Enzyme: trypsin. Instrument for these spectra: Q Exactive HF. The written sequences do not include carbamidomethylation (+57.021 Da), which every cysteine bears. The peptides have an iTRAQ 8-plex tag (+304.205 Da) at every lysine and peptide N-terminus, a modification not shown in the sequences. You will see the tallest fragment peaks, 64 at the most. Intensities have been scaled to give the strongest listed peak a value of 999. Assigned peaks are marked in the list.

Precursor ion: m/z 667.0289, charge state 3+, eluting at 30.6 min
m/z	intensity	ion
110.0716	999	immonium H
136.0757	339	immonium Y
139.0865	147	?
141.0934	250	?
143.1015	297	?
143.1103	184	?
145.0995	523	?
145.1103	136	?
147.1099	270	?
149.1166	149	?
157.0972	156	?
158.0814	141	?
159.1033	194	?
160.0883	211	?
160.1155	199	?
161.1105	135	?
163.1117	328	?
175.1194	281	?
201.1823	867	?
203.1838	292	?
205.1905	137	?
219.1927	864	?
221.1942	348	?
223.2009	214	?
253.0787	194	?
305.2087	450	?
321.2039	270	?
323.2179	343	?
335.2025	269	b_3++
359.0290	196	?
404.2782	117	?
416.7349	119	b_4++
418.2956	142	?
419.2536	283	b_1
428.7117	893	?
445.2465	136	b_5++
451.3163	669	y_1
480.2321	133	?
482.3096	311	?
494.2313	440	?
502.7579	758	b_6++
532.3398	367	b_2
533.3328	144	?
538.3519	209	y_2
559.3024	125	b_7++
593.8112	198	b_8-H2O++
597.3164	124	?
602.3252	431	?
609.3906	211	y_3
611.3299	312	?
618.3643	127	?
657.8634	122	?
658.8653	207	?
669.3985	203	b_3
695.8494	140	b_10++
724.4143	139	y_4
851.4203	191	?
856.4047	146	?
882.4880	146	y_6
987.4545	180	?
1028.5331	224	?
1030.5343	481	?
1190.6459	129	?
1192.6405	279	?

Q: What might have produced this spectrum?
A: {"NLHYGDLSADASK": "firm"}

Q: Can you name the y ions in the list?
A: y1, y2, y3, y4 and y6.

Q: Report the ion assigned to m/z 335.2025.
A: Peak m/z 335.2025 -> b_3++: the first 3 residues (NLH), charge 2+.